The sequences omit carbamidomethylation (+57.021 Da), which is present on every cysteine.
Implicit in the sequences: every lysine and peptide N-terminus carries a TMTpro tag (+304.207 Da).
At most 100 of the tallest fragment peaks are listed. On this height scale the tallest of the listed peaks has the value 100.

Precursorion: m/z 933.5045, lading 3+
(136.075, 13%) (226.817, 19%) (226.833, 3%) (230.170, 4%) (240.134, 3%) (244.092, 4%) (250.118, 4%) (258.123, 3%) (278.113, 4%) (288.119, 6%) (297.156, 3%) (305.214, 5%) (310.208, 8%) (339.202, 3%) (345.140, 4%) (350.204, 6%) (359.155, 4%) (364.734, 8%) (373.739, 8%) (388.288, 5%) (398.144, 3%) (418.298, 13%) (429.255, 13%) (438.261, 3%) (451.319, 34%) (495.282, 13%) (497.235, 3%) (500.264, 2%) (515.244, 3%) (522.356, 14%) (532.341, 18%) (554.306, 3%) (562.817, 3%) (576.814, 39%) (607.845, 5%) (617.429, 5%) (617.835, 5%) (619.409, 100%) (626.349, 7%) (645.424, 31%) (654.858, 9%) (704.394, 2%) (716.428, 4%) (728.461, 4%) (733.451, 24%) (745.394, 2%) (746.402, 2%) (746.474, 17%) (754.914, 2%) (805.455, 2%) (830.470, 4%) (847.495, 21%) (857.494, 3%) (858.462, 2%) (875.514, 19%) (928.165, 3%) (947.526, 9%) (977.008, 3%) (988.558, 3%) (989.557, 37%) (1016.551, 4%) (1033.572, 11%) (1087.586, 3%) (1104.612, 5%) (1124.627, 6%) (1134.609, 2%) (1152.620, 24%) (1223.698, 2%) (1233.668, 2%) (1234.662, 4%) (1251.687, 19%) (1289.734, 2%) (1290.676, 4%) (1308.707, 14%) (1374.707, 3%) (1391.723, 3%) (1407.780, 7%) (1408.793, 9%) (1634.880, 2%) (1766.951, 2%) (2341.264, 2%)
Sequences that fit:
* INITENYVGVTGEAWNNPAK 99%
Mods: only the fixed ones
Precursor mass error: +0.7 ppm
Intensity explained: 71%
Bond coverage: 18 of 19
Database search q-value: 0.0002
Taxon: Bdellovibrio bacteriovorus
Precursor neutral mass: 2797.492 Da
Order taken from the database: G12-E13
Peak assignments:
619.409	y3
989.557	b6
451.319	y1
645.424	b3
733.451	y4
1152.620	b7
847.495	y5
875.514	b5
1251.687	b8
532.341	b2
746.474	b4
1308.707	b9
522.356	y2
418.298	b1
136.075	imm Y
1033.572	y6
1408.793	b10 M+1
310.208	y3++
1407.780	b10
1124.627	a7
288.119	internal TGE
305.214	tag ion
1104.612	y7
617.429	a3
1016.551	y6-NH3
244.092	internal EN
345.140	internal TEN
830.470	y5-NH3
359.155	internal TGEA
278.113	internal NY
728.461	b4-H2O
1234.662	b8-NH3
1290.676	y9
716.428	y4-NH3
250.118	internal NY-CO
1374.707	y10-NH3
1391.723	y10
1087.586	y7-NH3
258.123	internal AW
1134.609	b7-H2O
1223.698	a8

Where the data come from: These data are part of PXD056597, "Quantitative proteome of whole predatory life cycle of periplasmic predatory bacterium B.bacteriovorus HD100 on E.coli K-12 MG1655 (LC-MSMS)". Sample: Bdellovibrio bacteriovorus HD100. Sample details: strain: HD100 and K-12 MG1655; material: cell pellet; genotype: wild type; medium: Ca/HEPES buffer. Protein cleavage by trypsin. Instrument | Orbitrap Fusion Lumos.